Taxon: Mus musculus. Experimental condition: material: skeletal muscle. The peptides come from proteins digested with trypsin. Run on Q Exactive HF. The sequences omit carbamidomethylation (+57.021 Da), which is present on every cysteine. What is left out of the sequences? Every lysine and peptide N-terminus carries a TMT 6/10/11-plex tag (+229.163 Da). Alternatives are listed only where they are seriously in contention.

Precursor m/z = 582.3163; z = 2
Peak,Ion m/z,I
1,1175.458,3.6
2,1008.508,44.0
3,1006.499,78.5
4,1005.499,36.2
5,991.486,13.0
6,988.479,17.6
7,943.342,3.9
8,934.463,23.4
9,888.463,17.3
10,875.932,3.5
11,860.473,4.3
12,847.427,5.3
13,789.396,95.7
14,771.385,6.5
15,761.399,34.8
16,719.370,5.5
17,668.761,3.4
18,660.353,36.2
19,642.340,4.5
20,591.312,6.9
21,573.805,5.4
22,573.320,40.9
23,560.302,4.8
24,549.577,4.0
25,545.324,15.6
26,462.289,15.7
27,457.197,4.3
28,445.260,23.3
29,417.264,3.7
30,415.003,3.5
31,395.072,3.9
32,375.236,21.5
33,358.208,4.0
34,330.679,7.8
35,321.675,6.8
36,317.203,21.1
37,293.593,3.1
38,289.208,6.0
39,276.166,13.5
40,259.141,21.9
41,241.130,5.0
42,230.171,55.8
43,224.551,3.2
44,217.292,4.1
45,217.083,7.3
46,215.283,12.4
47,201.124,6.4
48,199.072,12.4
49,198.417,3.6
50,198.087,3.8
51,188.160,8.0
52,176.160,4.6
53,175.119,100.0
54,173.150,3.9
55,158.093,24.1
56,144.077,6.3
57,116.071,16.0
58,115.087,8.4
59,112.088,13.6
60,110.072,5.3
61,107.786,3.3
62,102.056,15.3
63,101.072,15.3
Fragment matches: 175.119 (y1 +R), 276.166 (y2 +T), 375.236 (y3 +V), 591.312 (y5 +SE), 719.370 (y6 +Q), 847.427 (y7 +Q), 317.203 (b1 +S), 445.260 (b2 +Q), 573.320 (b3 +Q), 660.353 (b4 +S), 789.396 (b5 +E), 888.463 (b6 +V), 158.093 (y1-NH3), 259.141 (y2-NH3), 358.208 (y3-NH3), 642.340 (b4-H2O), 771.385 (b5-H2O), 289.208 (a1), 417.264 (a2), 545.324 (a3), 761.399 (a5), 860.473 (a6), 573.805 (parent-NH3^2), 199.072 (internal SE-H2O), 201.124 (internal VT), 217.083 (internal SE), 101.072 (imm(Q)), 102.056 (imm(E)), 112.088 (imm(R-NH3)), 230.171 (whole tag)
Best match: SQQSEVTR (99%)
Mods: only the fixed ones | Elemental formula: C44[13C]4H83N14[15N]O18 | Error: +3.0 ppm | Backbone bonds with an ion: 7 of 7 | Precursor neutral mass: 1162.618 Da